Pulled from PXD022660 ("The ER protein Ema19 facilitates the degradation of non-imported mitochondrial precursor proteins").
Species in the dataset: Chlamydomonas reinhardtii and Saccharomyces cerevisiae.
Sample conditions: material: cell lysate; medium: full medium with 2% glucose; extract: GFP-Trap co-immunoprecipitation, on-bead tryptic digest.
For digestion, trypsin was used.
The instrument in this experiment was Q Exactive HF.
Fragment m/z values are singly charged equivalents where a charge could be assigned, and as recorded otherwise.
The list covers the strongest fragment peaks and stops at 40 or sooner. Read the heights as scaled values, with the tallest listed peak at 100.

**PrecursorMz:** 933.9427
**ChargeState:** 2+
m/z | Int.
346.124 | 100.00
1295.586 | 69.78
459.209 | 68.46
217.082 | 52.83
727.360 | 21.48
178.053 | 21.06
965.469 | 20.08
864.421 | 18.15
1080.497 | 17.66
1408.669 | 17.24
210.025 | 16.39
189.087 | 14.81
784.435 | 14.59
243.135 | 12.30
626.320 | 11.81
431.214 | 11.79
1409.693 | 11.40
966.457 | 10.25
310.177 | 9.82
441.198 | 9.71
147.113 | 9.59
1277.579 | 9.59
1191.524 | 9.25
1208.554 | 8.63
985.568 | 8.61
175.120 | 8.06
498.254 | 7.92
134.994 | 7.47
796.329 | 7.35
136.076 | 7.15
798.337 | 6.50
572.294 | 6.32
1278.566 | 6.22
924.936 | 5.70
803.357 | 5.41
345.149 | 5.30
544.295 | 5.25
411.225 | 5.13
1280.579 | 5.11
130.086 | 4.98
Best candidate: SEELISQDTHTGASTYK (almost certain, 99%)
Mods: none | Bond coverage: 14 of 16 | Taxon: Saccharomyces cerevisiae | Order not fixed by the main ion series: S1-E2, G12-A13
Assigned peaks:
y1 +K: 147.113
y2 +Y: 310.177
y3 +T: 411.225
y4 +S: 498.254
y6 +GA: 626.320
y7 +T: 727.360
y8 +H: 864.421
y9 +T: 965.469
y10 +D: 1080.497
y11 +Q: 1208.554
y12 +S: 1295.586
y13 +I: 1408.669
b2 +SE: 217.082
b3 +E: 346.124
b4 +L: 459.209
b5 +I: 572.294
y1-NH3: 130.086
y11-NH3: 1191.524
y12-H2O: 1277.579
y12-NH3: 1278.566
b4-H2O: 441.198
b12-H2O: 1280.579
a2: 189.087
a4: 431.214
a5: 544.295
p-H2O(2+): 924.936
internal EL: 243.135
imm. Y: 136.076